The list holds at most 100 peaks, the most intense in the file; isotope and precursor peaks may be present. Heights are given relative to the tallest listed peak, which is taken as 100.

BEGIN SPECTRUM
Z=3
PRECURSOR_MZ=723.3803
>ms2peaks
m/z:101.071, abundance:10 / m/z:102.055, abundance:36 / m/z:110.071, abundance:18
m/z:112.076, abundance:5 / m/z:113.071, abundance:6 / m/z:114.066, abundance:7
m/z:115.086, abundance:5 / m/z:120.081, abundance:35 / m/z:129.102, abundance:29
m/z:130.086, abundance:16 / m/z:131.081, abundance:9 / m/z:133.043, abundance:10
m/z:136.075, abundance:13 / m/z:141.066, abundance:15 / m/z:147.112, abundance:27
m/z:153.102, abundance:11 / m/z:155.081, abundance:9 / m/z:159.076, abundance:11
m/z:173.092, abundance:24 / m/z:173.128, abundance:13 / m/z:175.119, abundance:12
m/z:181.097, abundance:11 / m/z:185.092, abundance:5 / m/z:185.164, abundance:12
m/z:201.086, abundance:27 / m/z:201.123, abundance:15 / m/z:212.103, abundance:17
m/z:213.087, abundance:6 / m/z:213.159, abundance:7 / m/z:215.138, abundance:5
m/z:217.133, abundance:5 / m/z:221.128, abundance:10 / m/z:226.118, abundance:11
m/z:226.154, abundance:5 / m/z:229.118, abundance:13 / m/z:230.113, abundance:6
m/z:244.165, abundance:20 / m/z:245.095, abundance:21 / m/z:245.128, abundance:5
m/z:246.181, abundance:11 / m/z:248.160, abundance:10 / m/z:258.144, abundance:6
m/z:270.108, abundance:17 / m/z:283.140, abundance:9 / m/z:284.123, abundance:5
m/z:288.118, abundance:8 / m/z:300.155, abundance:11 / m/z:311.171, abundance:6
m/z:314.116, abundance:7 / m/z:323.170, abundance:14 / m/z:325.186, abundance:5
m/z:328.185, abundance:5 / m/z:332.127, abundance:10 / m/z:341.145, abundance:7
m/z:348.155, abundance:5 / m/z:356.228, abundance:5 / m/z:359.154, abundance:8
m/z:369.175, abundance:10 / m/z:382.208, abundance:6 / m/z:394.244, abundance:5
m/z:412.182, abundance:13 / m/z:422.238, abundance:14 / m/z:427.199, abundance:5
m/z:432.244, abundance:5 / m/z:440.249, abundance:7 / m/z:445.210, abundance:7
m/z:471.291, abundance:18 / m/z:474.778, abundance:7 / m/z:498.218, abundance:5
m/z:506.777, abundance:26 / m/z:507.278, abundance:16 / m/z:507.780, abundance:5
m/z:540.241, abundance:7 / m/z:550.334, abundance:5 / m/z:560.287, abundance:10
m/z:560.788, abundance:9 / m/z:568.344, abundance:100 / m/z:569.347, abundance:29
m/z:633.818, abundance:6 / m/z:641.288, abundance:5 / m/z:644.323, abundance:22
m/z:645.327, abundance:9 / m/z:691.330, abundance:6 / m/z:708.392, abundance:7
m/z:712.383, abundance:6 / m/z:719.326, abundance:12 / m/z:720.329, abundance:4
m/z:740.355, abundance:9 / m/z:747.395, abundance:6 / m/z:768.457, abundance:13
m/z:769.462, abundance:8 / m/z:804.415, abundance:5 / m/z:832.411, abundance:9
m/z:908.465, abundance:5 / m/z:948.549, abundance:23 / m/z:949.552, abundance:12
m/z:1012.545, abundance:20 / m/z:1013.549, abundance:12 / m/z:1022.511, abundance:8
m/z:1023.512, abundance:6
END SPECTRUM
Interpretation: GTEAAGATVVEAVPM(ox)SLPPQVK
Probability correct: 90%
Modifications: oxidation on M15; Backbone bonds with an ion: 9 of 21; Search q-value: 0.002; From protein: Alpha-1-antiproteinase (Serpina1, P17475); Position in protein: 362-383; Species: Rattus norvegicus; Observed mass: 2167.119 Da
Fragment matches: 568.34 is y5 | 102.06 is imm. E | 129.10 is y1-H2O | 569.35 is y5 isotope | 147.11 is y1 | 506.78 is y9++ | 948.55 is y9-CH4SO | 1012.55 is y9 | 471.29 is y4 | 212.10 is int GAT-H2O | 270.11 is b3-H2O | 507.28 is y9++ isotope | 130.09 is y1-NH3 | 141.07 is b2-H2O | 323.17 is int PPQ | 422.24 is int PPQV | 412.18 is b5-H2O | 768.46 is y7 | 949.55 is y9-CH4SO isotope | 1013.55 is y9 isotope | 159.08 is b2 | 300.16 is int VEA | 246.18 is y2 | 332.13 is int PM(ox)S | 101.07 is imm. Q | 740.36 is b9-H2O | 131.08 is a2 | 359.15 is b4 | 769.46 is y7 isotope | 288.12 is b3 | 474.78 is y9-CH4SO++ | 341.15 is b4-H2O | 445.21 is int PM(ox)SL | 314.12 is int PM(ox)S-H2O | 540.24 is b7-H2O | 230.11 is int GAT | 507.78 is y9++ 2nd isotope | 641.29 is b8-H2O | 328.19 is int VVE | 348.16 is int M(ox)SL | 325.19 is int PQV | 356.23 is y3-H2O

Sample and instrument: Species of origin: Rattus norvegicus. The sample: method: nanoLC-MS/MS, data-dependent acquisition, label-free. The protein sample was treated with trypsin for digestion.